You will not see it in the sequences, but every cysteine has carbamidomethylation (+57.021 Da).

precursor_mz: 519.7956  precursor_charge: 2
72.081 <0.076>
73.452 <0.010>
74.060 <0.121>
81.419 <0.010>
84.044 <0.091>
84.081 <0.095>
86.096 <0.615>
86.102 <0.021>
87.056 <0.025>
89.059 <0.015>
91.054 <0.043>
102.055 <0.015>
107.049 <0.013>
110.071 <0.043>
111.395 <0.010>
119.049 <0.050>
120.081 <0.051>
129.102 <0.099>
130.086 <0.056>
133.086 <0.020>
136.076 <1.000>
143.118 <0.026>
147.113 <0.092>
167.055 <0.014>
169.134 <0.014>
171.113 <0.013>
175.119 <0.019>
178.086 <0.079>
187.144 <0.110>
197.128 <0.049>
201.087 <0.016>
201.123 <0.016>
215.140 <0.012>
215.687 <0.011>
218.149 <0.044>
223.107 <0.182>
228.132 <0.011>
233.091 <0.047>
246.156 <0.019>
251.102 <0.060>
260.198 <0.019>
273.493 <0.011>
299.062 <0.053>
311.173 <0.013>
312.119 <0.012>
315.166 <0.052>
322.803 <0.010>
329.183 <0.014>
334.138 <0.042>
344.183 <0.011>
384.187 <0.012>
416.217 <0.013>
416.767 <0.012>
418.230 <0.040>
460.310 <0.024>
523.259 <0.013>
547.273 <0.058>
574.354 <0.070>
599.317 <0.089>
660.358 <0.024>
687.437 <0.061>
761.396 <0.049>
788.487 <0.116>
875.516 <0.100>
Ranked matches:
- YSTLNSLIK (99%)
Mods: none
Peak assignments: 147.11 -> y_1+ +K | 260.20 -> y_2+ +I | 460.31 -> y_4+ +SL | 574.35 -> y_5+ +N | 687.44 -> y_6+ +L | 788.49 -> y_7+ +T | 875.52 -> y_8+ +S | 251.10 -> b_2+ +YS | 129.10 -> y_1-H2O+ | 130.09 -> y_1-NH3+ | 233.09 -> b_2-H2O+ | 334.14 -> b_3-H2O+ | 223.11 -> a_2+ | 187.14 -> int. TL-CO | 197.13 -> int. TL-H2O | 201.12 -> int. SL | 215.14 -> int. TL | 228.13 -> int. LN | 311.17 -> int. TLN-H2O | 315.17 -> int. LNS | 329.18 -> int. TLN | 74.06 -> T immonium | 84.08 -> K-NH3 immonium | 86.10 -> L/I immonium | 87.06 -> N immonium | 136.08 -> Y immonium

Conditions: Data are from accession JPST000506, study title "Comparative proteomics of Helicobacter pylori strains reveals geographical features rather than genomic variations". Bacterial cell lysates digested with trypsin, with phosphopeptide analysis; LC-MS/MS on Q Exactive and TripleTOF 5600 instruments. The proteins had been digested by trypsin.